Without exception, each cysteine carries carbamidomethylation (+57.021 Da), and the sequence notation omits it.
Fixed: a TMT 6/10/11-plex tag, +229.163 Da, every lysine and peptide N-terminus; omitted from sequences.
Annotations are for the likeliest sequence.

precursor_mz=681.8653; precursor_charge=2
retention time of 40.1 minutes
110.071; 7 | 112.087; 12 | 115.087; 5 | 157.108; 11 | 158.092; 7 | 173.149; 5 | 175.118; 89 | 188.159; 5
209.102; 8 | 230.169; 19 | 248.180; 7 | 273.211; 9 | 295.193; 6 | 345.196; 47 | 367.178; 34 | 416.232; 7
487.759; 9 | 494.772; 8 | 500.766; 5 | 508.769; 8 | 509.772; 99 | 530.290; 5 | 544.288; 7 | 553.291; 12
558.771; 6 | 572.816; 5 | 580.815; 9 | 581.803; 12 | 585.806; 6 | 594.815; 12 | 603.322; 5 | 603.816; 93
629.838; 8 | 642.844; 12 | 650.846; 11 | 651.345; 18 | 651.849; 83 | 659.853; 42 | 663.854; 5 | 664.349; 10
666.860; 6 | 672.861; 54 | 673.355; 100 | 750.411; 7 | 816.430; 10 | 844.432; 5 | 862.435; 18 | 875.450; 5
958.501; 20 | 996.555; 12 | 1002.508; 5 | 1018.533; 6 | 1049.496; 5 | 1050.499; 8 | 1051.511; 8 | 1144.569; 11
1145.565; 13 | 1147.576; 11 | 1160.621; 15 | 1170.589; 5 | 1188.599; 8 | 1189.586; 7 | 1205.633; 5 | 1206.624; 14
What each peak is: none made
Likeliest peptide: unassigned
Observed mass: 1361.716 Da

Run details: The sample material stems from Mus musculus. Sample conditions: material: CD4+ T cell blasts; extract: streptavidin affinity purification; mixed: p110δ-AviTag vs control pull-down, unstimulated vs TCR-stimulated. Digestion was done with trypsin. Data were collected with HCD fragmentation on Q Exactive Plus.